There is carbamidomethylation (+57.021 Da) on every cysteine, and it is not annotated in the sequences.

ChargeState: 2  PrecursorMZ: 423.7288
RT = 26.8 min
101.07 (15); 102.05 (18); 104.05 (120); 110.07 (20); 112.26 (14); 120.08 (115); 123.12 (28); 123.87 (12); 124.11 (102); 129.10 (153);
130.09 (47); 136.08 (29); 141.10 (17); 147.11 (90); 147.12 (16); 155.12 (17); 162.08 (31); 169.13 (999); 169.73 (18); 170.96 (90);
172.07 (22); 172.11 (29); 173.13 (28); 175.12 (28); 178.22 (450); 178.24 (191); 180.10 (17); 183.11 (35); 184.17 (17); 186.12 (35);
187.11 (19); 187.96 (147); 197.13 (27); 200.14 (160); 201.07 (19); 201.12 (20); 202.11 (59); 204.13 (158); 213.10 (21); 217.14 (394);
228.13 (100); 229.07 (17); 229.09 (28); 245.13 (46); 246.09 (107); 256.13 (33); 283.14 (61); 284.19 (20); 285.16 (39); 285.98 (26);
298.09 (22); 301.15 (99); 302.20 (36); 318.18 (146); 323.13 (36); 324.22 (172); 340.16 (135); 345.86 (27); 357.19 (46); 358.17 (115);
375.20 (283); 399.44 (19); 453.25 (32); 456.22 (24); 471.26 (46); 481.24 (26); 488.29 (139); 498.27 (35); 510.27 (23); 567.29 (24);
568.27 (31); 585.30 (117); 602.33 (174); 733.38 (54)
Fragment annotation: 147.11 [y1], 204.13 [y2], 318.18 [y3], 375.20 [y4], 488.29 [y5], 602.33 [y6], 733.38 [y7], 245.13 [b2], 129.10 [y1-H2O], 130.09 [y1-NH3], 186.12 [y2-H2O], 187.11 [y2-NH3], 301.15 [y3-NH3], 357.19 [y4-H2O], 358.17 [y4-NH3], 471.26 [y5-NH3], 585.30 [y6-NH3], 217.14 [a2], 229.09 [GNG internal], 285.16 [NLG internal], 104.05 [imm. M]
Top candidate: LMNLGNGK
Conf.: high
Could also be: none in contention
Formula: C35H63N11O11S
Precursor error: +0.1 ppm
Intensity explained: 38%
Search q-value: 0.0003
Stretches of unproven order: none

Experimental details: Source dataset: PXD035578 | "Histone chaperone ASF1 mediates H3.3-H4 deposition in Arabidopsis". organism=Arabidopsis thaliana. Recorded for this sample: strain: Col-0; method: IP-MS, 140 min gradient, Orbitrap. Proteolysis was carried out with trypsin. Frag. method: HCD.